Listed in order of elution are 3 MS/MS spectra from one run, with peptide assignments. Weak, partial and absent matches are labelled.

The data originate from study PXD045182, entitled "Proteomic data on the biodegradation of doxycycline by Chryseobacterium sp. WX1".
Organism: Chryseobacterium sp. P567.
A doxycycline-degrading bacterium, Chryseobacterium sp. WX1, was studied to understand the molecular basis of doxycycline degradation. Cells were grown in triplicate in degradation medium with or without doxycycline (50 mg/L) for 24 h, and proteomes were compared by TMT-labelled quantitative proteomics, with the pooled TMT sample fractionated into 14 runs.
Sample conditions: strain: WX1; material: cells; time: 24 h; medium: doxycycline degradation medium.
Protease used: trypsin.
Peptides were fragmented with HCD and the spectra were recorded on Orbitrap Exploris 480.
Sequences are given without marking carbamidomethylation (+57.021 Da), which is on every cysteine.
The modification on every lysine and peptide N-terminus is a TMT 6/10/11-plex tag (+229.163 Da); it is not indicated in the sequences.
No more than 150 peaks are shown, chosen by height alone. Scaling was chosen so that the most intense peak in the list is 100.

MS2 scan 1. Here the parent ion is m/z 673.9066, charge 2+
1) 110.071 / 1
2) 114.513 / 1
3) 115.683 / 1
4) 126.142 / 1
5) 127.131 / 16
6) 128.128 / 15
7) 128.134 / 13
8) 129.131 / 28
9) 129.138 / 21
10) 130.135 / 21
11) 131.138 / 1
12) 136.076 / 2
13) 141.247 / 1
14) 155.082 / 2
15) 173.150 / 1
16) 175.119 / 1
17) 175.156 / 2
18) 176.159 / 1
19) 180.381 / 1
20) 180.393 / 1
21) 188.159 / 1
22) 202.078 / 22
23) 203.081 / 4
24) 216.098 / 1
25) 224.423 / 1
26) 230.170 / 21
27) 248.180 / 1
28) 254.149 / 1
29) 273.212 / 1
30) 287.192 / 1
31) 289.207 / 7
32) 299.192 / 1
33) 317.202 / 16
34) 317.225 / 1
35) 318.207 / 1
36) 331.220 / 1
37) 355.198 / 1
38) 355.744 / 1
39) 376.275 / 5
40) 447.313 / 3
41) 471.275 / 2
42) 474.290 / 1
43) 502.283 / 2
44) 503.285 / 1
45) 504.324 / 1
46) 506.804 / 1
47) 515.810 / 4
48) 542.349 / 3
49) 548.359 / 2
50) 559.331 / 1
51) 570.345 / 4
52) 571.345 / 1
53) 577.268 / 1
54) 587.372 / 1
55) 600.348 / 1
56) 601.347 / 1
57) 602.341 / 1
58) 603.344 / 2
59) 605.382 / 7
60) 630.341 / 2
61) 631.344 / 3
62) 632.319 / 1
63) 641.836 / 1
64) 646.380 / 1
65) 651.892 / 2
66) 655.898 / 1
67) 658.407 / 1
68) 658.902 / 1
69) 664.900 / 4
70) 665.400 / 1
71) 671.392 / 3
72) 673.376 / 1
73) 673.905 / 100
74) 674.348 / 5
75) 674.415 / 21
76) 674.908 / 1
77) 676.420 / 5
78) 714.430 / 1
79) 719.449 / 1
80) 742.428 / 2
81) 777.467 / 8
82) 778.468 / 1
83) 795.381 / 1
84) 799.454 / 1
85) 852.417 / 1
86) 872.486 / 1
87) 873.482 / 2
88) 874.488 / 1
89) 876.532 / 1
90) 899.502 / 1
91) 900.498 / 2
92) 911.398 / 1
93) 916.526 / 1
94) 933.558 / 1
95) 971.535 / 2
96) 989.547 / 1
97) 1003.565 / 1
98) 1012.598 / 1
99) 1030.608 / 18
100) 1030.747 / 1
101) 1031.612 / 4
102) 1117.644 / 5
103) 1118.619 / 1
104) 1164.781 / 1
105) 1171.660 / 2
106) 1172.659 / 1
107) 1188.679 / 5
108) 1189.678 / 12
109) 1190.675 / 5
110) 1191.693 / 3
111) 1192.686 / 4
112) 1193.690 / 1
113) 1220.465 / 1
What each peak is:
- 127.131: reporter
- 128.128: reporter
- 128.134: reporter
- 129.131: reporter
- 129.138: reporter
- 130.135: reporter
- 131.138: reporter
- 155.082: int. PG
- 230.170: tag ion
- 254.149: int. PGV
- 289.207: a1
- 317.202: b1
- 318.207: b1 isotope
- 355.198: int. PGVT
- 376.275: y1
- 447.313: y2
- 471.275: b3
- 506.804: y9-H2O++
- 515.810: y9++
- 542.349: a4
- 548.359: y3
- 570.345: b4
- 571.345: b4 isotope
- 587.372: y4-H2O
- 605.382: y4
- 658.407: y5-H2O
- 664.900: prec-H2O++
- 665.400: prec-H2O++ isotope
- 671.392: b5
- 673.905: prec++
- 676.420: y5
- 714.430: a6
- 742.428: b6
- 777.467: y6
- 778.468: y6 isotope
- 799.454: b7
- 876.532: y7
- 900.498: b8
- 916.526: y8-NH3
- 933.558: y8
- 971.535: b9
- 1012.598: y9-H2O
- 1030.608: y9
- 1031.612: y9 isotope
Best hit: SPGVTAGTAK
Reliability: high
Next best: none in contention

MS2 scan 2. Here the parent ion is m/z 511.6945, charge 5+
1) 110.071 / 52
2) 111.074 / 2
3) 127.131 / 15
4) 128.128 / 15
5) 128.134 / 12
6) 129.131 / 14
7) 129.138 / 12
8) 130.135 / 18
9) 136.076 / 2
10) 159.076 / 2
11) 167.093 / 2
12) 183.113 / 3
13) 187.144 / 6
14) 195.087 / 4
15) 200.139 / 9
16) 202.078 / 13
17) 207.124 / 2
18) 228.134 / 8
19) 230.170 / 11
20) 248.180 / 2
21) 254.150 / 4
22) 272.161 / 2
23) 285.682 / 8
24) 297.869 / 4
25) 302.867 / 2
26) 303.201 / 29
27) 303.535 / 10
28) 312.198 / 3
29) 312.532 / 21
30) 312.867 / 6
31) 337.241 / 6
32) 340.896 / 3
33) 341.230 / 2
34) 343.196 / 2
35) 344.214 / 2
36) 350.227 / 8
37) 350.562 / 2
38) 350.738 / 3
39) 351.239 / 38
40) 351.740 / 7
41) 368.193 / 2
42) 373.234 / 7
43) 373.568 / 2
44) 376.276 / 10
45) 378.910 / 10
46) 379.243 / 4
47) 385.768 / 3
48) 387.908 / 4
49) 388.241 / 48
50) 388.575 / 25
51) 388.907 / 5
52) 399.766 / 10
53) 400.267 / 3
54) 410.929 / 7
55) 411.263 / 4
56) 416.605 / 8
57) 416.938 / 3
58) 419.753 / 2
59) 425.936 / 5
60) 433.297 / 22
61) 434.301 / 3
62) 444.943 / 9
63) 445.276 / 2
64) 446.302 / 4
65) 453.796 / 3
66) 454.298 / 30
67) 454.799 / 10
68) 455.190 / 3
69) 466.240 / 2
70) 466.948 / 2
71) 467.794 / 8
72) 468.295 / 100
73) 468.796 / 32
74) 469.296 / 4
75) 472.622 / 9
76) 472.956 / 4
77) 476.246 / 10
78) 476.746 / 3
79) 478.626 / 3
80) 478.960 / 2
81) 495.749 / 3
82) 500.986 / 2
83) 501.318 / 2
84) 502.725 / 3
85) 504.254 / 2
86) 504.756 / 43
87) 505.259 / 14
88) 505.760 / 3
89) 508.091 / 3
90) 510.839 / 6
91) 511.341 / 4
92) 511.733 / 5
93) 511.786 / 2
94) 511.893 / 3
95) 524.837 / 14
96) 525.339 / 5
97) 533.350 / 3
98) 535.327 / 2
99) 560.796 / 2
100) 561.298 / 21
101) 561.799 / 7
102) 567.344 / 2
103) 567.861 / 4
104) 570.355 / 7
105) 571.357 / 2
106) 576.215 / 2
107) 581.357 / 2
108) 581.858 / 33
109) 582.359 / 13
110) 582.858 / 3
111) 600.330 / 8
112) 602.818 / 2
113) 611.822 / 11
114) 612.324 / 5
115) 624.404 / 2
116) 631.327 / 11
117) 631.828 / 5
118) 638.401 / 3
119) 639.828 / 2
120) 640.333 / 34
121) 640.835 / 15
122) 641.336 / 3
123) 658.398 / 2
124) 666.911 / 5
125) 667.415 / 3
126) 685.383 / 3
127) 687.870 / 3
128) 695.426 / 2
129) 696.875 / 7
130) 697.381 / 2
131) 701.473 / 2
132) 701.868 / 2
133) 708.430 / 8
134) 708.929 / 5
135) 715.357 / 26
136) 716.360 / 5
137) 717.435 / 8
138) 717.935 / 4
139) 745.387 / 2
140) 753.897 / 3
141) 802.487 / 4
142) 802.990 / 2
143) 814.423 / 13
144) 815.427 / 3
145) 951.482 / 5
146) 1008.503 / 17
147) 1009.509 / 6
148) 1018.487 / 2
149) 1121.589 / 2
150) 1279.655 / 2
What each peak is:
- 110.071: H immonium
- 111.074: H immonium isotope
- 127.131: reporter
- 128.128: reporter
- 128.134: reporter
- 129.131: reporter
- 129.138: reporter
- 130.135: reporter
- 159.076: int. GT
- 167.093: int. GH-CO
- 195.087: int. GH
- 200.139: int. LN-CO
- 228.134: int. LN
- 230.170: tag ion
- 254.150: int. IGT-H2O
- 272.161: int. IGT
- 285.682: y3++
- 312.532: b4+++
- 312.867: b4+++ isotope
- 343.196: y4++
- 344.214: b1
- 350.227: b5+++
- 350.562: b5+++ isotope
- 351.239: b2++
- 351.740: b2++ isotope
- 376.276: y1
- 388.241: b6+++
- 388.575: b6+++ isotope
- 388.907: b6+++ 2nd isotope
- 399.766: b3++
- 400.267: b3++ isotope
- 425.936: b7+++
- 433.297: y2
- 434.301: y2 isotope
- 444.943: b8+++
- 445.276: b8+++ isotope
- 468.295: b4++
- 468.796: b4++ isotope
- 469.296: b4++ 2nd isotope
- 476.246: y6++
- 476.746: y6++ isotope
- 478.626: b9+++
- 478.960: b9+++ isotope
- 495.749: y7-H2O++
- 504.756: y7++
- 505.259: y7++ isotope
- 505.760: y7++ 2nd isotope
- 508.091: prec-H2O^5
- 524.837: b5++
- 525.339: b5++ isotope
- 535.327: b11+++
- 561.298: y8++
- 561.799: y8++ isotope
- 570.355: y3
- 571.357: y3 isotope
- 581.858: b6++
- 582.359: b6++ isotope
- 582.858: b6++ 2nd isotope
- 602.818: y9-H2O++
- 611.822: y9++
- 612.324: y9++ isotope
- 631.327: y10-H2O++
- 631.828: y10-H2O++ isotope
- 638.401: b7++
- 640.333: y10++
- 640.835: y10++ isotope
- 641.336: y10++ 2nd isotope
- 658.398: b8-NH3++
- 666.911: b8++
- 667.415: b8++ isotope
- 685.383: y4
- 687.870: y11-H2O++
- 696.875: y11++
- 697.381: y11++ isotope
- 701.473: b2
- 708.430: b9-H2O++
- 708.929: b9-H2O++ isotope
- 717.435: b9++
- 717.935: b9++ isotope
- 745.387: y12-NH3++
- 753.897: y12++
- 802.487: b11++
- 802.990: b11++ isotope
- 814.423: y5
- 815.427: y5 isotope
- 951.482: y6
- 1008.503: y7
- 1009.509: y7 isotope
- 1121.589: y8
- 1279.655: y10
Best hit: NKPHLNIGTIGHEDHGK
Reliability: medium
Next best: none in contention

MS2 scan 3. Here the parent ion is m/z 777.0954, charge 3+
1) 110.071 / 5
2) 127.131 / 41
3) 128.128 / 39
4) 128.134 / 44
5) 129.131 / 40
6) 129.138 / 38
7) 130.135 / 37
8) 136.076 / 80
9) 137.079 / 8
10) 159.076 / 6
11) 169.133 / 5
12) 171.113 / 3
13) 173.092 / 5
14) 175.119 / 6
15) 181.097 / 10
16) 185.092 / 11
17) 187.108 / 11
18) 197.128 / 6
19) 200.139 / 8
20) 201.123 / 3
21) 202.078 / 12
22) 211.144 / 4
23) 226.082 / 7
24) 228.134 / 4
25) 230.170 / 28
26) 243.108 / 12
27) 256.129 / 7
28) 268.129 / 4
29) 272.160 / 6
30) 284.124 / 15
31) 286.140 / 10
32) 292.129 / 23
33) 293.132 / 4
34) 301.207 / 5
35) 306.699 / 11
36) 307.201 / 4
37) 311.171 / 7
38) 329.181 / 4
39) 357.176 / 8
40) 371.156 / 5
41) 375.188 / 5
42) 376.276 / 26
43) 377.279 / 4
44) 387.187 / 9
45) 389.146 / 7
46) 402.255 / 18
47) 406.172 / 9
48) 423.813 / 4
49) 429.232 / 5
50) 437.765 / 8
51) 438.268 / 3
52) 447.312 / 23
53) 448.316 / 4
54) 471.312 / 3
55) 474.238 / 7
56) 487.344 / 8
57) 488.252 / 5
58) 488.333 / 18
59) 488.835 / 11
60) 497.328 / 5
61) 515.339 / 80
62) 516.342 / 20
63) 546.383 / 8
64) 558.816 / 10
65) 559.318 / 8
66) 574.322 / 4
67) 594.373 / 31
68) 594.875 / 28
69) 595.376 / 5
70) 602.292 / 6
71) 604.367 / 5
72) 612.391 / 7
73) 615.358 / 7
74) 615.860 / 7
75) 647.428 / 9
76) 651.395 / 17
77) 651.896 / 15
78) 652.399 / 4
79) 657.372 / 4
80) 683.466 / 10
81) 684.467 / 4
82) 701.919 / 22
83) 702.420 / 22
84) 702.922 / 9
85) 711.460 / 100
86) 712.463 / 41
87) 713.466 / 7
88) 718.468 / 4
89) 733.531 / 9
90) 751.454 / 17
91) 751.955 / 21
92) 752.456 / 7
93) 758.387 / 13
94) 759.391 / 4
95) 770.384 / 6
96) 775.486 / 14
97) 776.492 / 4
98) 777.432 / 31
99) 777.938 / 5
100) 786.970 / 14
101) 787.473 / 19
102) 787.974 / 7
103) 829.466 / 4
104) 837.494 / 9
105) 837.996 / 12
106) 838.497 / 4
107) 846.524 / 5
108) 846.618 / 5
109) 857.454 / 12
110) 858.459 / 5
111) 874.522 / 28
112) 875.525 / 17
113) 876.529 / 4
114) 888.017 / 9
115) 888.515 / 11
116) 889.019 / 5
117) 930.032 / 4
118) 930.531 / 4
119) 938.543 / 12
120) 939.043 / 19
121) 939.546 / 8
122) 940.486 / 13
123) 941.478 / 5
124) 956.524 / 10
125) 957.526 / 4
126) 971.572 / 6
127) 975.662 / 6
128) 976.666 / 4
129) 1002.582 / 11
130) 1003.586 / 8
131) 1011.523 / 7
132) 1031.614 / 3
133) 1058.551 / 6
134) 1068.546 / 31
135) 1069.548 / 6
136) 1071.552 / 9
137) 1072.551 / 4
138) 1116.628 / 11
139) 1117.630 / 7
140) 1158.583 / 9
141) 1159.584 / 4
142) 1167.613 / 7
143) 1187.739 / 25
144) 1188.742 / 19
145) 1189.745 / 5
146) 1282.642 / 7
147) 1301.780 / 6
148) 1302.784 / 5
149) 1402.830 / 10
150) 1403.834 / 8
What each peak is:
- 127.131: reporter
- 128.128: reporter
- 128.134: reporter
- 129.131: reporter
- 129.138: reporter
- 130.135: reporter
- 230.170: tag ion
- 376.276: y1
- 377.279: y1 isotope
- 447.312: y2
- 448.316: y2 isotope
- 474.238: b2
- 546.383: y3
- 647.428: y4
- 718.468: y5
- 758.387: b5
- 759.391: b5 isotope
- 775.486: y6
- 776.492: y6 isotope
- 829.466: a6
- 857.454: b6
- 858.459: b6 isotope
- 956.524: b7
- 957.526: b7 isotope
- 1071.552: b8
- 1072.551: b8 isotope
- 1158.583: b9
- 1159.584: b9 isotope
Best hit: EN(deam)GINVVDSPADIGATVAK
Reliability: fairly high
Next best: none in contention